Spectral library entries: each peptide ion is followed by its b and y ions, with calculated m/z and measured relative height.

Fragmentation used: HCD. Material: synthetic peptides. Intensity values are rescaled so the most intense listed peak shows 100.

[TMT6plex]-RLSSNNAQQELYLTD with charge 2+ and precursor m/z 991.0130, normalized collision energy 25
679.355 44 b10++
735.897 67 b11++
817.428 100 b12++
873.970 78 b13++
924.494 44 b14++

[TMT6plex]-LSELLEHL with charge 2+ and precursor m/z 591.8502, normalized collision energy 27
269.161 63 y2
343.254 4 b1
398.203 12 y3
511.287 3 y4
526.303 100 b7++
559.329 9 b3
624.372 3 y5
672.413 16 b4
785.497 27 b5
840.446 1 y7
914.540 89 b6

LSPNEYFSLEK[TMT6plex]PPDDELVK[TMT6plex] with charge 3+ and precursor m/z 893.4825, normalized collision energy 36
201.123 9 b2
376.276 82 y1
475.344 23 y2
522.792 9 y7++
571.319 32 y8++
588.428 14 y3
749.948 41 y9++
814.469 36 y10++
832.498 18 y5
866.461 5 b13++
871.011 27 y11++
914.527 50 y12++
947.525 9 y6
988.061 50 y13++
1044.578 27 y7
1069.593 18 y14++
1134.114 9 y15++
1141.630 100 y8
1191.136 9 y16++
1239.662 9 y17++

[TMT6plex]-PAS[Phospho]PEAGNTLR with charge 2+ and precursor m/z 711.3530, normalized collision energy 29
175.119 21 y1
288.203 3 y2
389.251 3 y3
398.260 15 b2
503.294 1 y4
560.315 9 y5
565.258 6 b3
631.352 26 y6
791.354 8 b5
857.448 100 y8
862.391 4 b6
1024.446 2 y9
1247.587 3 b10

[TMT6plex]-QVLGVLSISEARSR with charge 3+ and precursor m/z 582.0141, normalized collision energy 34
245.148 67 y4++
627.403 67 b4
693.907 33 y13++
726.471 100 b5

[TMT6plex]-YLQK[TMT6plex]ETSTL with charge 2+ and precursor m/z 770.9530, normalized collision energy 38
132.102 2 y1
233.150 10 y2
320.182 1 y3
393.234 100 b1
496.321 30 b4++
506.318 54 b2
560.842 85 b5++
611.366 70 b6++
634.376 42 b3
654.882 69 b7++
705.406 42 b8++
907.530 27 y6
991.634 2 b4
1035.588 29 y7
1120.677 4 b5
1148.672 35 y8

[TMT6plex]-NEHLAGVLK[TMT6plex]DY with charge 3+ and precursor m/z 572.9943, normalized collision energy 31
182.081 2 y1
297.108 3 y2
305.661 100 b3++
344.213 2 b1
362.203 53 b4++
384.229 2 y4++
397.722 36 b5++
426.232 78 b6++
462.274 11 y6++
473.256 34 b2
475.766 19 b7++
532.309 4 b8++
610.315 86 b3
654.366 38 y3
723.399 7 b4
767.450 48 y4
768.451 15 b10++
794.436 3 b5
851.457 6 b6
866.518 9 y5
923.540 43 y6
950.526 3 b7
994.577 37 y7
1107.661 4 y8

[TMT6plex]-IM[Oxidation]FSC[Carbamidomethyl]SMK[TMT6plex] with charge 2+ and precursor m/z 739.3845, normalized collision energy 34
343.254 100 b1
376.276 54 y1
490.290 19 b2
507.316 19 y2
594.348 28 y3
637.358 7 b3
724.390 8 b4
754.379 27 y4
841.411 38 y5
884.421 6 b5
971.453 7 b6
988.479 33 y6
1102.493 5 b7
1135.515 11 y7